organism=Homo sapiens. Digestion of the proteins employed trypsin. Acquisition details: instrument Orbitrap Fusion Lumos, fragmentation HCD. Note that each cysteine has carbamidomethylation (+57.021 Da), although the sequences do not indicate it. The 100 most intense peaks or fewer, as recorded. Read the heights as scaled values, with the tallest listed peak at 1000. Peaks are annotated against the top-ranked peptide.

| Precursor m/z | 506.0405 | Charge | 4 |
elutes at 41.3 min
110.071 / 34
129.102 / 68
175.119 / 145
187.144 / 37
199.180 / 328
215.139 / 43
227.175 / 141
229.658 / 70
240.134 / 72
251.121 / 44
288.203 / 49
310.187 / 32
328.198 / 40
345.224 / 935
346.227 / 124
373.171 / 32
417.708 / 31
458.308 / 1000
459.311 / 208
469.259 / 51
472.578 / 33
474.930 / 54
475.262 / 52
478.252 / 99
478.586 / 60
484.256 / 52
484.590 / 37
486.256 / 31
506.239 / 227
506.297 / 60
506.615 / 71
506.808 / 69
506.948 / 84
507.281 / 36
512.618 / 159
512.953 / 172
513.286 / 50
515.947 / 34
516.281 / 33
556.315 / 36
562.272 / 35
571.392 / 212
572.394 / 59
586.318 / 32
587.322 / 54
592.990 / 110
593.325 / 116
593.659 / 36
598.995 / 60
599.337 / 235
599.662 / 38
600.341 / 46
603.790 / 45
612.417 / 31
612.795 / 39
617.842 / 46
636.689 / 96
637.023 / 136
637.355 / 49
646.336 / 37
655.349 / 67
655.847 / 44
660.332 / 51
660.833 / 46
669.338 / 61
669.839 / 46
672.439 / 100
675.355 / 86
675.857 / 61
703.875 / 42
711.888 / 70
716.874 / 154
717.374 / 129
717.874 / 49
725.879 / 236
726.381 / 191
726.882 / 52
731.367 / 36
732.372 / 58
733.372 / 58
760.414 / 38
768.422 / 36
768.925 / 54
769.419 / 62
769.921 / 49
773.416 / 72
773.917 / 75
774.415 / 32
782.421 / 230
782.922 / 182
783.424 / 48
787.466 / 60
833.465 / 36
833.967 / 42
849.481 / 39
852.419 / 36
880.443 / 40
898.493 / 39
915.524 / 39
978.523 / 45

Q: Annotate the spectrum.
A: 175.119 y1, 288.203 y2, 345.224 y3, 458.308 y4, 229.658 y4^2, 571.392 y5, 672.439 y6, 787.466 y7, 915.524 y8, 769.419 y13^2, 833.465 y14^2, 598.995 y15^3, 636.689 y16^3, 227.175 b2, 599.337 b5, 849.481 b7, 978.523 b8, 617.842 b10^2, 675.355 b11^2, 725.879 b12^2, 484.256 b12^3, 782.421 b13^2, 328.198 y3-NH3, 898.493 y8-NH3, 760.414 y13-H2O^2, 716.874 b12-H2O^2, 773.416 b13-H2O^2, 199.180 a2, 187.144 internal-TL-CO, 215.139 internal-TL, 373.171 internal-EKD, 486.256 internal-LEKD, 110.071 Imm-H, 346.227 y3 M+1, 459.311 y4 M+1, 484.590 b12^3 M+1, 572.394 y5 M+1, 600.341 b5 M+1, 637.023 y16^3 M+1, 637.355 y16^3 M+2, 675.857 b11^2 M+1, 717.374 b12-H2O^2 M+1, 717.874 b12-H2O^2 M+2, 726.381 b12^2 M+1, 726.882 b12^2 M+2, 769.921 y13^2 M+1, 773.917 b13-H2O^2 M+1, 774.415 b13-H2O^2 M+2, 782.922 b13^2 M+1, 783.424 b13^2 M+2, 833.967 y14^2 M+1

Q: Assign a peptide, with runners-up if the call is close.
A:
- LLEKDIHEKQDTLIGLR 99%

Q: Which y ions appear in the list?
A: y1, y2, y3, y4, y5, y6, y7, y8, y13, y14, y15 and y16.

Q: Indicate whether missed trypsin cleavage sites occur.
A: 2, on the C-terminal side of K4 and K9.

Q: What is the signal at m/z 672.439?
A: The signal at m/z 672.439 corresponds to y6, namely the last 6 residues (TLIGLR), charge 1+.

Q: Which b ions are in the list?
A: b2, b5, b7, b8, b10, b11, b12 and b13.